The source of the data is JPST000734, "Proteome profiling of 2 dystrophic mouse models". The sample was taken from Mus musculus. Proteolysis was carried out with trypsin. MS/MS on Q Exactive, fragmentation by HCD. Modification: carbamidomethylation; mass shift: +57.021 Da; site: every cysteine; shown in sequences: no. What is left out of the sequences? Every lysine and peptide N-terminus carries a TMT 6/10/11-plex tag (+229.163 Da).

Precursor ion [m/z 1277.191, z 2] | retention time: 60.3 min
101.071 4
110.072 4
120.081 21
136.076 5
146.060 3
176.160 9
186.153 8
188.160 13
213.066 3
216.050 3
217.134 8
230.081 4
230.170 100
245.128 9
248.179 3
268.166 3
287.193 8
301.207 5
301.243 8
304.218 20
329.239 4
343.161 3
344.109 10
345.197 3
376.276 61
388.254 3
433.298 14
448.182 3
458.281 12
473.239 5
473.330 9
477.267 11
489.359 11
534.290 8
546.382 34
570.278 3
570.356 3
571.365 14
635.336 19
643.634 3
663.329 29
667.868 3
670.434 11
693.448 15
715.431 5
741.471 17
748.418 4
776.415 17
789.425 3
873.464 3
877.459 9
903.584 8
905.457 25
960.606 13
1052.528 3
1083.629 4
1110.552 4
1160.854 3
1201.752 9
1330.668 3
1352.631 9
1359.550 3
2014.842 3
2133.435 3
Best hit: GW[Trp->Kynurenin]GELEFGAGDLQGPLFGLK
Probability: 90%
Not ruled out: n/a
Elemental formula: C113[13C]8H183N25[15N]2O33
Theoretical neutral mass: 2552.3681 Da
Intensity explained: 62%
Bonds covered: 14 of 19
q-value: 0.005
Species: Mus musculus
Observed mass: 2552.367 Da
Order not fixed by the main ion series: G8-D11, L12-Q13, P15-L16
Identified fragments: 101.071 -> imm(Q) | 120.081 -> imm(F) | 230.170 -> cleaved tag | 268.166 -> int. GPL | 287.193 -> b1 | 376.276 -> y1 | 477.267 -> b2 | 489.359 -> y2 | 534.290 -> b3 | 546.382 -> y3 | 635.336 -> a4 | 663.329 -> b4 | 693.448 -> y4 | 748.418 -> a5 | 776.415 -> b5 | 877.459 -> a6 | 903.584 -> y6 | 905.457 -> b6 | 960.606 -> y7 | 1052.528 -> b7 | 1201.752 -> y9 | 1352.631 -> b11